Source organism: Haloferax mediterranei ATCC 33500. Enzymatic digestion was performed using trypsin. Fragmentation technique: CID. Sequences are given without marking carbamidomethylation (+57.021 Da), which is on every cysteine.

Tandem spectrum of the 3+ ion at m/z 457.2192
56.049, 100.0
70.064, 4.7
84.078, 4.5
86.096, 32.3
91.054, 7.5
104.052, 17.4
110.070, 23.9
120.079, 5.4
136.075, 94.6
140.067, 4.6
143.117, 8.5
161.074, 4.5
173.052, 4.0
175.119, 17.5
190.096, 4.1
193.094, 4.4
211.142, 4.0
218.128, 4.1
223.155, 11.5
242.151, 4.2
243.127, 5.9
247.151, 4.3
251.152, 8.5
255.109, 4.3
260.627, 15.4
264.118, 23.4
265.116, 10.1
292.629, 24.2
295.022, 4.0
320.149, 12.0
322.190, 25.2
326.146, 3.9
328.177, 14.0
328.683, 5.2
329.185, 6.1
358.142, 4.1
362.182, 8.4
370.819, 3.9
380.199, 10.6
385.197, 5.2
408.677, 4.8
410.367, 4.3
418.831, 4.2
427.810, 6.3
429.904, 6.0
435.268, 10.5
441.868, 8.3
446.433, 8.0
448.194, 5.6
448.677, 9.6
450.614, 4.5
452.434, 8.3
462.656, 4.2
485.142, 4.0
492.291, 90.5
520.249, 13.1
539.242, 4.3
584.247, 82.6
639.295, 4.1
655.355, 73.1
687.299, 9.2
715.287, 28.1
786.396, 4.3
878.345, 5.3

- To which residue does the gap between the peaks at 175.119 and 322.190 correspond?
  The spacing comes out at 147.071. That corresponds to phenylalanine (F), residue mass 147.068.

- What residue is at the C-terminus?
  Arginine, written R.

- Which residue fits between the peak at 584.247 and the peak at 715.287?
  Gap: 131.040 | Match: methionine (M) | Residue mass: 131.040

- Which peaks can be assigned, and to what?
  86.096 [immonium L/I] | 104.052 [immonium M] | 110.070 [immonium H] | 120.079 [immonium F] | 136.075 [immonium Y] | 175.119 [y(1)] | 223.155 [a(2)] | 251.152 [b(2)] | 255.109 [b(4)-H2O++] | 264.118 [b(4)++] | 292.629 [b(5)++] | 322.190 [y(2)] | 328.177 [y(5)++] | 358.142 [b(6)++] | 362.182 [b(3)-H2O] | 380.199 [b(3)] | 435.268 [y(3)] | 492.291 [y(4)] | 520.249 [b(5)-CH4SO] | 584.247 [b(5)] | 655.355 [y(5)] | 715.287 [b(6)] | 786.396 [y(6)] | 878.345 [b(7)]

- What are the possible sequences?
  HIEM(+15.99)GMYGIFR
Certainty: 0.99

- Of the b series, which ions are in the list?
  b2, b3, b4, b5, b6 and b7.

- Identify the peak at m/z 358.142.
  The m/z 358.142 peak is b(6)++, meaning the first 6 residues (HIEMGM), charge 2+.

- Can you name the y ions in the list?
  y1, y2, y3, y4, y5 and y6.

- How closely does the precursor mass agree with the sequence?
  m/z (calc) = 457.2179; error = +2.8 ppm.